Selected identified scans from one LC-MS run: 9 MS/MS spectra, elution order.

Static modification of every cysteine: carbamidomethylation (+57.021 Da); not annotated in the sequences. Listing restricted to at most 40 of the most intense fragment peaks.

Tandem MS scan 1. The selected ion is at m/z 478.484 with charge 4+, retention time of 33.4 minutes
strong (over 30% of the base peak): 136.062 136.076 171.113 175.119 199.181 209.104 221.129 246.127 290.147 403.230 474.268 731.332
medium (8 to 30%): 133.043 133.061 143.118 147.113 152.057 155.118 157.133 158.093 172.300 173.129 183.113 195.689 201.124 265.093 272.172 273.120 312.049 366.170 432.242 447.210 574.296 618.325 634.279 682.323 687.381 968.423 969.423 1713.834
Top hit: AHTHYTQEAVNGQAIDR
Certainty: probable
Competing matches: none found
Mods: none; Calculated mass: 1909.9031 Da; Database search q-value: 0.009; Observed mass: 1909.907 Da
Interpreted peaks: y1 = 175.12, y4 = 474.27, y3 = 403.23, y2 = 290.15, imm Y = 136.08, int AV = 171.11, b2 = 209.10, y2-NH3 = 273.12, int AV-CO = 143.12, b8 isotope = 969.42, b8 = 968.42, b4 = 447.21, y1-NH3 = 158.09

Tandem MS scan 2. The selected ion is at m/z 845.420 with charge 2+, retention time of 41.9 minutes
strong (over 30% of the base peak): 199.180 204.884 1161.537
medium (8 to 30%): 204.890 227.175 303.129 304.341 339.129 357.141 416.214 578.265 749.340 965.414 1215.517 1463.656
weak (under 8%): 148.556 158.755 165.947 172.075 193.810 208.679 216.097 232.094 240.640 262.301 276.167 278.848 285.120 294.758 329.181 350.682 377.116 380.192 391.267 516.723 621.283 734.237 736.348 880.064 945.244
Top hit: ILSSGAPVTDQSEETR
Certainty: probable
Competing matches: none found
Mods: none; Calculated mass: 1688.8217 Da; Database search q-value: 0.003; Observed mass: 1688.825 Da
Interpreted peaks: y10 = 1161.54, a2 = 199.18, b2 = 227.18, y8 = 965.41, y6 = 749.34, y14 = 1463.66, int SSGA = 303.13, y5 = 621.28, y2 = 276.17, int QS = 216.10, int SSG = 232.09

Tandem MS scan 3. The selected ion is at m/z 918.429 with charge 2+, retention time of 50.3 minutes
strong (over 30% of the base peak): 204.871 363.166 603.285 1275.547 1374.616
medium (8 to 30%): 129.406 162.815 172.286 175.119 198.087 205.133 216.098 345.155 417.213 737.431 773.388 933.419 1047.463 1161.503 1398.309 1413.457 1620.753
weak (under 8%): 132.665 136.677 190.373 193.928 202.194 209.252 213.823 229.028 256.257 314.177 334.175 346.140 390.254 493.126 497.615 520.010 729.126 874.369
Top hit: QSFVVNNNCGLGQNER
Certainty: confident
Competing matches: none found
Mods: only the fixed ones; Calculated mass: 1834.8380 Da; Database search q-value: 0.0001; Observed mass: 1834.843 Da
Interpreted peaks: y11 = 1275.55, y5 = 603.29, y12 = 1374.62, b3 = 363.17, y10 = 1161.50, b3-H2O = 345.16, y8 = 933.42, b2 = 216.10, y7 = 773.39, y1 = 175.12, y14 = 1620.75, b2-H2O = 198.09, y9 = 1047.46, b3-NH3 = 346.14, int SFV = 334.18

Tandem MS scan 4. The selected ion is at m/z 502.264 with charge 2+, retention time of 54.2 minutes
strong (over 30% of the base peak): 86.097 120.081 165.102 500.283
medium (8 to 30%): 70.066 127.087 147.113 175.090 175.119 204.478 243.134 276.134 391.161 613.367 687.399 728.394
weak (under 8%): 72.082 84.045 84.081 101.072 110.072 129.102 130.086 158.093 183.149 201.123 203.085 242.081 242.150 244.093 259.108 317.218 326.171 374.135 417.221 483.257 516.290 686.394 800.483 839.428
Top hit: FQDIPIDR
Certainty: confident
Competing matches: none found
Mods: none; Calculated mass: 1002.5134 Da; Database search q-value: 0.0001; Observed mass: 1002.513 Da
Interpreted peaks: imm F = 120.08, imm L/I = 86.10, y4 = 500.28, y1 = 175.12, y6 = 728.39, y5 = 613.37, b3 = 391.16, b2 = 276.13, imm P = 70.07, b2-NH3 = 259.11, int QD = 244.09, y4-NH3 = 483.26, y7-NH3 = 839.43, b3-NH3 = 374.14, imm Q = 101.07, imm Q-NH3 = 84.05, int DIP = 326.17, y1-NH3 = 158.09

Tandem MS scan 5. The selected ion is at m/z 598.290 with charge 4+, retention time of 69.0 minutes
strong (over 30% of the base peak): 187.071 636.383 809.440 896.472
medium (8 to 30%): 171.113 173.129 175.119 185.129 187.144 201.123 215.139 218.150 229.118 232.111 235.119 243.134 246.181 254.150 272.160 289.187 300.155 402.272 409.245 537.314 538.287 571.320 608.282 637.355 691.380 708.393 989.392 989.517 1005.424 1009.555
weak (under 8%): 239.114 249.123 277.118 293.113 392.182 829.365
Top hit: GPGGFHEFCVALEDTHPHLAAK
Certainty: probable
Competing matches: none found
Mods: only the fixed ones; Calculated mass: 2389.1273 Da; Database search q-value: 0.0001; Observed mass: 2389.131 Da
Interpreted peaks: y6 = 636.38, y2-NH3 = 201.12, y3 = 289.19, y2 = 218.15, y3-NH3 = 272.16, y4 = 402.27, b9 = 989.39, y9 = 989.52, b8 = 829.37

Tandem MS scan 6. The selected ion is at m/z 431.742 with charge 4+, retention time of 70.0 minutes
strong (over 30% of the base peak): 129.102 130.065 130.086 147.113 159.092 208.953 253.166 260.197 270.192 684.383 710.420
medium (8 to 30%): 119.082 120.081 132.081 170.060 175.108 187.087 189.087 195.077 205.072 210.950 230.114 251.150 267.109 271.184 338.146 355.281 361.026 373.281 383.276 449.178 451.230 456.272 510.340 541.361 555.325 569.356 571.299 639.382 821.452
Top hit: IRIWDTTQAEHLLK
Certainty: confident
Competing matches: none found
Mods: none; Calculated mass: 1722.9417 Da; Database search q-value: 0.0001; Observed mass: 1722.939 Da
Interpreted peaks: imm W = 159.09, b2-NH3 = 253.17, y1-NH3 = 130.09, y1 = 147.11, b2 = 270.19, y1-H2O = 129.10, b5 = 684.38, y6 = 710.42, y2 = 260.20, b3 = 383.28, int AEH = 338.15, y3 = 373.28, a3 = 355.28, b4 = 569.36, b11(3+) = 451.23, int TQ = 230.11, y4 = 510.34, int RIWD = 571.30, int HL = 251.15, y5 = 639.38, int RIW = 456.27, y7-NH3 = 821.45, a4 = 541.36, int EH = 267.11

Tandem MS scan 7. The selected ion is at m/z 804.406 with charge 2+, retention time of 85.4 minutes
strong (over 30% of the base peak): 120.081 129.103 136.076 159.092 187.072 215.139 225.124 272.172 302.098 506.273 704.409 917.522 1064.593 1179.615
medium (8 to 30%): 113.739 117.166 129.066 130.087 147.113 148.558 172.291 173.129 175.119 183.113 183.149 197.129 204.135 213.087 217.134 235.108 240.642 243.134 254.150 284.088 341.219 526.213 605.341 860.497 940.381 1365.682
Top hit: EIGEDFGGVVVSFPR
Certainty: confident
Competing matches: none found
Mods: none; Calculated mass: 1606.7991 Da; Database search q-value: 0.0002; Observed mass: 1606.797 Da
Interpreted peaks: y9 = 917.52, imm F = 120.08, a2 = 215.14, int GE = 187.07, y6 = 704.41, int GED = 302.10, y4 = 506.27, y11 = 1179.62, y2 = 272.17, y10 = 1064.59, b2-H2O = 225.12, y1 = 175.12, int GED-H2O = 284.09, y8 = 860.50, y5 = 605.34, y13 = 1365.68, int SF = 235.11, b5-H2O = 526.21, b2 = 243.13

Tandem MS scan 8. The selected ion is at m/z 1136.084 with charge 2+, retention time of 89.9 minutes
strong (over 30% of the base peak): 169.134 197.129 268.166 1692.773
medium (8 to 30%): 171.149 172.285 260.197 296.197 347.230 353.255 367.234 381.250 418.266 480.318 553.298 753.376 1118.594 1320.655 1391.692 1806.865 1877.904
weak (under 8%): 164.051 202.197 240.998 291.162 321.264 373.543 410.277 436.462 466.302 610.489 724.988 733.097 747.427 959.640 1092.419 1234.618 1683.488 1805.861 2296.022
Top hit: VVPVALGDEASDEELSEIASLK
Certainty: probable
Competing matches: none found
Mods: none; Calculated mass: 2270.1529 Da; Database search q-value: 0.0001; Observed mass: 2270.153 Da
Interpreted peaks: int PVA = 268.17, y16 = 1692.77, y12 = 1320.66, y4 = 418.27, b3 = 296.20, int PVALGD = 553.30, y17 isotope = 1806.87, y13 = 1391.69, int VPVA = 367.23, a2 = 171.15, y3 = 347.23, int PVAL = 381.25, y2 = 260.20, y10 = 1118.59, y17 = 1805.86, y7 = 747.43, b5 = 466.30

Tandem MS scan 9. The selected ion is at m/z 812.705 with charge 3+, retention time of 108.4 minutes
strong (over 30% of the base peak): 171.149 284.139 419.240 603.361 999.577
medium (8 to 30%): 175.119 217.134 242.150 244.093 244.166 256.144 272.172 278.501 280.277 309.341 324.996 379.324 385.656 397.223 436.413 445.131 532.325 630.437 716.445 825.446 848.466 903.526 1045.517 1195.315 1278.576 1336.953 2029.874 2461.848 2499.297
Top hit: NEGEYNSYYGEMPWLALPFR
Certainty: probable
Competing matches: none found
Mods: none; Calculated mass: 2435.0892 Da; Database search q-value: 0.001; Observed mass: 2435.093 Da
Interpreted peaks: y8 = 999.58, y5 = 603.36, y3 = 419.24, int PW = 284.14, y1 = 175.12, y4 = 532.33, y6 = 716.45, b2 = 244.09, int PW-CO = 256.14, int PWL = 397.22

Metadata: The digest was prepared with trypsin. For these measurements the instrument was Q Exactive.